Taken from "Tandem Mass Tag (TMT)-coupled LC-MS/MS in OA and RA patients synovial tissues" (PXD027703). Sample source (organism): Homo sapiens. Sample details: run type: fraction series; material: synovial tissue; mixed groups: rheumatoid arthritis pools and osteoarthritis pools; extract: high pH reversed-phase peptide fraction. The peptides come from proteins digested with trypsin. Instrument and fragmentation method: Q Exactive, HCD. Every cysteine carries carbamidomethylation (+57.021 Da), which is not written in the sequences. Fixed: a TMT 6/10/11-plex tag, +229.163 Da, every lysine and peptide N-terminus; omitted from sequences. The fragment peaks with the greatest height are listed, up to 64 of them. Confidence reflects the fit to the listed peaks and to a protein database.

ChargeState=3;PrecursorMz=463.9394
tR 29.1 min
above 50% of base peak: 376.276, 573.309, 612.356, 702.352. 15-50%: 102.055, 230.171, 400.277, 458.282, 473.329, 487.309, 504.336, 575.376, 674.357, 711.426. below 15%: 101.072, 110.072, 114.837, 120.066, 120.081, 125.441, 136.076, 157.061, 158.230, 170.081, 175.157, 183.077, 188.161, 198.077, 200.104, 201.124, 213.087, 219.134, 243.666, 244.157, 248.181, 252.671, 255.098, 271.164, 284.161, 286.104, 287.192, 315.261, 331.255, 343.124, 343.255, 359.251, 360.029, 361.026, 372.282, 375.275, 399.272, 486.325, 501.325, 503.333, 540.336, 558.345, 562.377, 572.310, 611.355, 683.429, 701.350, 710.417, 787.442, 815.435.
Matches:
1) LDDEIAQK (prob. 99%)
PTMs: only the fixed ones | Chemical formula: C55[13C]8H106N12[15N]2O20 | Calculated monoisotopic mass: 1388.7917 Da | Error: +3.4 ppm | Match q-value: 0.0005 | Protein's organism: Homo sapiens | Precursor neutral mass: 1388.796 Da | Residues the ladder does not order: none
Matched peaks: b3 573.31, b4 702.35, y1 376.28, intact tag 230.17, y2 504.34, y3 575.38, a4 674.36, y2-NH3 487.31, b2 458.28, E immonium 102.06, b5 815.44, b1 343.26, y2-NH3++ 244.16, a5 787.44, y2-H2O 486.33, a1 315.26, y3-NH3 558.35, Q immonium 101.07, AQ internal 200.10, y2++ 252.67, y1-NH3 359.25